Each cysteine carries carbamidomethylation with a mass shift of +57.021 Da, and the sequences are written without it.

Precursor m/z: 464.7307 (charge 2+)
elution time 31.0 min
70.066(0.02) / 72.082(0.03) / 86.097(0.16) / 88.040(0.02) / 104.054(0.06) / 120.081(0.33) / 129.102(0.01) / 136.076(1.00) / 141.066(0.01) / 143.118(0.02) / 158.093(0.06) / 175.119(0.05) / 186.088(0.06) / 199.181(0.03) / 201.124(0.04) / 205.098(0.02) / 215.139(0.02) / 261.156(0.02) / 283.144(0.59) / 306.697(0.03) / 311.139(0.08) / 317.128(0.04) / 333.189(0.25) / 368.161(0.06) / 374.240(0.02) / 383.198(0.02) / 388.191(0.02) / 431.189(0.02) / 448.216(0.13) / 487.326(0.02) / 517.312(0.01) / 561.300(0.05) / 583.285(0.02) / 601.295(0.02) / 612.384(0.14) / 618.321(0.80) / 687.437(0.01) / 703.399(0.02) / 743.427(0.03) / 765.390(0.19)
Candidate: YFGIDGTR
Chance of being right: 0.99
Close rivals: none found
Modifications: none; Chemical formula: C42H61N11O13; Error: +2.0 ppm; Matched intensity: 85%; Cleavages seen: 6 of 7; Order not shown by the fragments: G6-T7
Fragment assignments:
- 136.076: immonium Y
- 618.321: y6
- 283.144: a2
- 120.081: immonium F
- 333.189: y3
- 765.390: y7
- 86.097: immonium L/I
- 448.216: y4
- 311.139: b2
- 368.161: b3
- 158.093: y1-NH3
- 175.119: y1
- 561.300: y5
- 383.198: y7^2
- 205.098: int. FG
- 601.295: y6-NH3
- 88.040: immonium D
- 431.189: y4-NH3

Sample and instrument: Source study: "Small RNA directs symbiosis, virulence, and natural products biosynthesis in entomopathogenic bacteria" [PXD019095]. The sample was prepared from Photorhabdus laumondii. Digestion protease: trypsin. Instrument used: Q Exactive.